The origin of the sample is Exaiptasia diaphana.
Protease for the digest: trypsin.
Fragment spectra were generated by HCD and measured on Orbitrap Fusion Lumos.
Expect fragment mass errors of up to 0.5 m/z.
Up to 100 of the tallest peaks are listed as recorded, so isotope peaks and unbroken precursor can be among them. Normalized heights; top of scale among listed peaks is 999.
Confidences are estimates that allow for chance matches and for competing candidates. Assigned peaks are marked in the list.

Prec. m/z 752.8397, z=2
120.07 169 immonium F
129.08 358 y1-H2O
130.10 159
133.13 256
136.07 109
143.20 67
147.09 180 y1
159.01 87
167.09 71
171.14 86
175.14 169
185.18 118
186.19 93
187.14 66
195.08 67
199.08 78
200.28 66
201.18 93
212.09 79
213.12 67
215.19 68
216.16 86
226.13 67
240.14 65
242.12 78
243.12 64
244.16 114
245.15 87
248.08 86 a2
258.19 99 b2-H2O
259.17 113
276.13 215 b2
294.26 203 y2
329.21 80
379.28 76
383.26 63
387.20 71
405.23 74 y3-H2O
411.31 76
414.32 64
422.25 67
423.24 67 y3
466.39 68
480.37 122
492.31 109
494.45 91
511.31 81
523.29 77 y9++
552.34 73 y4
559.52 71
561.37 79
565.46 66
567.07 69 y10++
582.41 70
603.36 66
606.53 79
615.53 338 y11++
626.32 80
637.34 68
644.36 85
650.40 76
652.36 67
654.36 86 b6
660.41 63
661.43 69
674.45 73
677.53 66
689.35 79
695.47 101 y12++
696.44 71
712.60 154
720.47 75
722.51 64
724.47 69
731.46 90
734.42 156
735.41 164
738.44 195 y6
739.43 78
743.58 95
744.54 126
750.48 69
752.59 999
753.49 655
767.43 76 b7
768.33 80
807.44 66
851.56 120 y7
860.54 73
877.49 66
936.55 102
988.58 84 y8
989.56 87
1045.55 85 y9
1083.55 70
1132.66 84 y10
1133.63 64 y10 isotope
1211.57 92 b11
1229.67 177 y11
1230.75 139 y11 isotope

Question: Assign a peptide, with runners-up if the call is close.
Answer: DC(+57.02)PSGHLSVEEFK (secure)

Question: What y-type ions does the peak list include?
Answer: y1, y2, y3, y4, y6, y7, y8, y9, y10, y11 and y12.

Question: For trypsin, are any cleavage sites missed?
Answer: Missed cleavages: none.

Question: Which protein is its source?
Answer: EF-hand domain-containing protein (A0A913YF21), residues 37 to 49.